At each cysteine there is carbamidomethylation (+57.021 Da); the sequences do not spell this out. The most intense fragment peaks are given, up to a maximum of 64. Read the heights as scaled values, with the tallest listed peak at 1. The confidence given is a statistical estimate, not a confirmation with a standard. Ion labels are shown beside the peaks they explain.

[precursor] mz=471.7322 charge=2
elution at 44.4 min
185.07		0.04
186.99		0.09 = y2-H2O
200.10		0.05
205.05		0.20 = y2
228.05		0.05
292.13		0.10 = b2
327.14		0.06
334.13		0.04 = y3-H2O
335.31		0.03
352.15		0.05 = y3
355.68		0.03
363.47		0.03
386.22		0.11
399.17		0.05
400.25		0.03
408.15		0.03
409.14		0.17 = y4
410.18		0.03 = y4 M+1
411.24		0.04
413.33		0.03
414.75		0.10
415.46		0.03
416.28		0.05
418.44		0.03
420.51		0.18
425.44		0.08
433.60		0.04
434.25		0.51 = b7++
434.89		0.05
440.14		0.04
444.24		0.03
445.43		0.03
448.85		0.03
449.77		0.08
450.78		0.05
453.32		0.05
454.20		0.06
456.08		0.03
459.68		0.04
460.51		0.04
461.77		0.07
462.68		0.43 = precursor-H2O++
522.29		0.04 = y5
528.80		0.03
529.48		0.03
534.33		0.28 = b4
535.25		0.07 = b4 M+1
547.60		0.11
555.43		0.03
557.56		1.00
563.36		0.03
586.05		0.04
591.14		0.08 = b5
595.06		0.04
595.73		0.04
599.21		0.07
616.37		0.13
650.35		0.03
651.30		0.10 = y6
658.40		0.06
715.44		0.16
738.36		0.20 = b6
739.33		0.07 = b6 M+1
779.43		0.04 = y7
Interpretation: YKELGFQ(deam)G - confident
Elemental formula: C44H63N9O14; Precursor error: +0.4 ppm; Order not fixed by the main ion series: none

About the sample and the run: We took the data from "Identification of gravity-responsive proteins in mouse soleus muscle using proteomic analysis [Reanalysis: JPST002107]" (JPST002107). The material is from Mus musculus. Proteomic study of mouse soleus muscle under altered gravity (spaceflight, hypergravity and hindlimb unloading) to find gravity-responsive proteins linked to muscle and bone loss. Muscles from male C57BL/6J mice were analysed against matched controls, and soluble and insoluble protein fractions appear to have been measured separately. Sample conditions: strain: C57BL/6J; material: soleus muscle; treatment: hypergravity. The peptides result from digestion with trypsin. The spectra were recorded on LTQ Orbitrap Elite. Fragment m/z values are accurate only to about 0.5.